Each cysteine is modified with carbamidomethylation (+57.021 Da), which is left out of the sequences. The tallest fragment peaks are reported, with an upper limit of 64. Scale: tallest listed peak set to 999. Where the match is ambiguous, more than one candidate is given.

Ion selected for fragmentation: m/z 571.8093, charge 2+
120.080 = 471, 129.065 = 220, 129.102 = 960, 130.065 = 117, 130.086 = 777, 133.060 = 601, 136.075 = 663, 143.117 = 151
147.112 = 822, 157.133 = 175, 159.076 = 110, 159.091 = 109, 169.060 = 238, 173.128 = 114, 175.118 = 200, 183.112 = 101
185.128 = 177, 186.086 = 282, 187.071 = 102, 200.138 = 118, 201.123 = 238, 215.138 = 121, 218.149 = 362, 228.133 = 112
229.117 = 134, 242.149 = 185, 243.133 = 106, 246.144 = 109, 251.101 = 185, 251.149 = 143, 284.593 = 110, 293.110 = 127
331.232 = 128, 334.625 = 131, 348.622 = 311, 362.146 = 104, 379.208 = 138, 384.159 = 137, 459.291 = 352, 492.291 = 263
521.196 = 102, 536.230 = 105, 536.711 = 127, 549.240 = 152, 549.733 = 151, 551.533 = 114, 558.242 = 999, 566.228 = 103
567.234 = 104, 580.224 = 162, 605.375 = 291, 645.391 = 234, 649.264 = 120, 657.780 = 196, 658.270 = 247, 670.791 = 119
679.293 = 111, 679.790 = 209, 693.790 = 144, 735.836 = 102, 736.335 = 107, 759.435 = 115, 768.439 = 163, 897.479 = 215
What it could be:
- HLQIIYEIN | 0.99
Elemental formula: C53H83N13O15; Theoretical neutral mass: 1141.6132 Da; Intensity explained: 20%; Bonds covered: 7 of 8; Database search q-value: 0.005; Neutral mass: 1141.604 Da; Specificity: one end was not made by the enzyme; Order not shown by the fragments: H1-L2
Matched peaks: 133.060 [y1], 136.075 [Y immonium], 228.133 [y2-H2O], 229.117 [y2-NH3], 246.144 [y2], 251.149 [b2], 379.208 [b3], 492.291 [b4], 605.375 [b5], 768.439 [b6], 897.479 [b7]

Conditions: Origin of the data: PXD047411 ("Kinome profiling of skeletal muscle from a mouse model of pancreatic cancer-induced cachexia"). Sample source (organism): Mus musculus. Experimental condition: strain: C57BL/6J; material: quadriceps muscle; extract: multiplexed kinase inhibitor bead enrichment. enzyme=trypsin. The spectra come from Q Exactive HF, and fragmentation was by HCD.